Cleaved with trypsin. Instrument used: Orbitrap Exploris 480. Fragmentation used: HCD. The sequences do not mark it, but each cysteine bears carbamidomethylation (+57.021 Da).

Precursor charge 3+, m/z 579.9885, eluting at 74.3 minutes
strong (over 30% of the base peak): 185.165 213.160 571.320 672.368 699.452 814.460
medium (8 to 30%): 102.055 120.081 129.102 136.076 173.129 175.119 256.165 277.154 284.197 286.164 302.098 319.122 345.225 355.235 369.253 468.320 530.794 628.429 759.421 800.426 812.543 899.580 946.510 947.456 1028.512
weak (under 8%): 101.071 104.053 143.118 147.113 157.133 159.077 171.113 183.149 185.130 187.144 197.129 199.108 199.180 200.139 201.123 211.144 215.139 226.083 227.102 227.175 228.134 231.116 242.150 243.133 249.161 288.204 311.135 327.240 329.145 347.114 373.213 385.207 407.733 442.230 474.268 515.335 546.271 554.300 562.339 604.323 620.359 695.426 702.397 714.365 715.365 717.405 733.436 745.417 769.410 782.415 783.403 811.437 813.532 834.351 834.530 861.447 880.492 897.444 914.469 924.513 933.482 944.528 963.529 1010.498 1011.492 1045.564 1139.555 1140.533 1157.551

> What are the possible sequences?
* IVAALLENNQTPEGIR, 99%

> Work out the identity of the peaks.
101.071 [imm. Q], 102.055 [imm. E], 143.118 [int(VA-CO)], 157.133 [int(AL-CO)], 171.113 [int(VA)], 175.119 [y1], 185.130 [int(AL)], 185.165 [a2], 199.108 [int(TP)], 199.180 [int(LL-CO)], 213.160 [b2], 215.139 [int(LE-CO)], 227.102 [int(PE)], 227.175 [int(LL)], 242.150 [int(VAA)], 243.133 [int(LE)], 256.165 [int(AAL)], 284.197 [b3], 286.164 [y5++], 288.204 [y2], 327.240 [a4], 345.225 [y3], 355.235 [b4], 369.253 [int(AALL)], 468.320 [b5], 474.268 [y4], 571.320 [y5], 672.368 [y6], 782.415 [y7-H2O], 783.403 [y7-NH3], 800.426 [y7], 897.444 [y8-NH3], 914.469 [y8], 1010.498 [y9-H2O], 1011.492 [y9-NH3], 1028.512 [y9], 1139.555 [y10-H2O], 1140.533 [y10-NH3], 1157.551 [y10]

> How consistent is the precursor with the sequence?
Theory gives m/z 579.9880; the error is then +0.9 ppm.

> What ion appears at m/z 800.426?
m/z 800.426 is assigned as y7, that is, the last 7 residues (QTPEGIR), charge 1+.

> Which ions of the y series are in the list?
y1, y2, y3, y4, y5, y6, y7, y8, y9 and y10.